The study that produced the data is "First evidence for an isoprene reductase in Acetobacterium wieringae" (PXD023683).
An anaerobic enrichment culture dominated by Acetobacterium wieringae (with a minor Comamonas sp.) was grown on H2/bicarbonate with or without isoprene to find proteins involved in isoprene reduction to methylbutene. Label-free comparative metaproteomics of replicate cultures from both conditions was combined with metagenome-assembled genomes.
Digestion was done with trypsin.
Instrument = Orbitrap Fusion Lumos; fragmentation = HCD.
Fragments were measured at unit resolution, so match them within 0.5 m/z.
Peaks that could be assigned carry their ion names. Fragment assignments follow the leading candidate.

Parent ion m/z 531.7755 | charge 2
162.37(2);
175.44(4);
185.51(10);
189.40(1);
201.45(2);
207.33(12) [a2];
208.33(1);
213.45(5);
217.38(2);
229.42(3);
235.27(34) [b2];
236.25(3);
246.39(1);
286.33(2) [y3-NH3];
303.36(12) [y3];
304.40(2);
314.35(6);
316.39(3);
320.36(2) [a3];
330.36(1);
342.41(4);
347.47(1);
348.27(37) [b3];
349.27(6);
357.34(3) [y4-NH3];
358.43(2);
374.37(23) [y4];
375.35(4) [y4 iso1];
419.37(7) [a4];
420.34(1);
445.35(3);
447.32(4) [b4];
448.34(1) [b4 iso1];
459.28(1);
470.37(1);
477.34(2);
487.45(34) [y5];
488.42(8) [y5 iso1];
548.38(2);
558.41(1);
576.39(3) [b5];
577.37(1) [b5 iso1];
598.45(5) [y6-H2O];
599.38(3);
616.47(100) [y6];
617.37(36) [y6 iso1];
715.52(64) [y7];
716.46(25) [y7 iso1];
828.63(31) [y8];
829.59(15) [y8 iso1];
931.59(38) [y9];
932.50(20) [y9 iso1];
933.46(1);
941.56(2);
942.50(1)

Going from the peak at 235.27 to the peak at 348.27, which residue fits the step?
They sit 113.00 apart, and that matches leucine or isoleucine (L/I) (residue mass 113.08).

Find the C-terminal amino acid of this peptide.
Residue: arginine (R).

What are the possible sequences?
MCLVEIAGAR
Match confidence: very high, 99%

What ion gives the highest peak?
The identity of the m/z 616.47 peak is y6: the last 6 residues (EIAGAR), charge 1+.

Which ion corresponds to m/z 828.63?
m/z 828.63 corresponds to y8, i.e. the last 8 residues (LVEIAGAR), charge 1+.